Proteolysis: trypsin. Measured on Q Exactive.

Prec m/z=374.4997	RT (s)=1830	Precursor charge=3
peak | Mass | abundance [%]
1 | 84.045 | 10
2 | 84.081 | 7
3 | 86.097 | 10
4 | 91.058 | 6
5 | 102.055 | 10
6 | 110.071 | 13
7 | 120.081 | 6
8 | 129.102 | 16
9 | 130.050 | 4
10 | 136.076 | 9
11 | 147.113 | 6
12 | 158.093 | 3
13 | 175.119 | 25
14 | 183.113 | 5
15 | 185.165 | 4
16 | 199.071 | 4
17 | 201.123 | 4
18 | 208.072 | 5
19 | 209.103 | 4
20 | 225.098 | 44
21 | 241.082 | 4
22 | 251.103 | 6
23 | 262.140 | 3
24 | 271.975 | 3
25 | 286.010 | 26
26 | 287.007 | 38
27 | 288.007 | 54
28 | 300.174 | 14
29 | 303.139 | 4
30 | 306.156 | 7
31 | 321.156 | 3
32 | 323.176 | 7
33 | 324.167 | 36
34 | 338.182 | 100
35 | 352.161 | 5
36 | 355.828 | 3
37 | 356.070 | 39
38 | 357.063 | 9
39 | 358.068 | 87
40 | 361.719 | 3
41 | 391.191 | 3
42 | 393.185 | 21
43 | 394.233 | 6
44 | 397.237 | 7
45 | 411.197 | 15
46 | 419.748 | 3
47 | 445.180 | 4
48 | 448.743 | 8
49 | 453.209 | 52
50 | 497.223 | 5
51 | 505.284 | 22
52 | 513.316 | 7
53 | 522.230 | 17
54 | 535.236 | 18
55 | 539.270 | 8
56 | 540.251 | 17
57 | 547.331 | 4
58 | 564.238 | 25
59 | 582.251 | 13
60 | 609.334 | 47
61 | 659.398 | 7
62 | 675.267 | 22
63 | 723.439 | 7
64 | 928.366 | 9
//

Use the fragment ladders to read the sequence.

The neutral mass of the precursor (m/z 374.4997, 3+) is 1120.477 Da.

y series, C-terminal end first, starting from the mass of water plus a proton (19.018):
y1 175.119: +156.101 = R
y2 338.182: +163.063 = Y
y3 453.209: +115.027 = D
y4 582.251: +129.042 = E
From: last y ion; to: whole peptide (MH+); difference: 539.23 = a stretch that the mass alone does not identify

Take a proton (1.007) as the start and read the b series from the N-terminus:
b2 225.098: +224.091 = a gap that could be H + S
b3 324.167: +99.069 = V
b4 411.197: +87.030 = S

b 411.197 plus y 582.251 differs from the neutral mass plus two protons by 129.04 = E

Partial sequence: <224.091>VSEEDYR.

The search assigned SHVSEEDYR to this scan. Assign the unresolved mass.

The gap of 224.091 is SH, calculated 224.091.
Peptide mass: 1120.479 Da (calculated).

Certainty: 99%
Fragment matches: imm. E-H2O at 84.05 | imm. E at 102.06 | imm. H at 110.07 | imm. Y at 136.08 | y1-NH3 at 158.09 | y1 at 175.12 | b2 at 225.10 | b3-H2O at 306.16 | y2-NH3 at 321.16 | b3 at 324.17 | y2 at 338.18 | b4-H2O at 393.19 | b4 at 411.20 | y3 at 453.21 | b5-H2O at 522.23 | y4-H2O at 564.24 | y4 at 582.25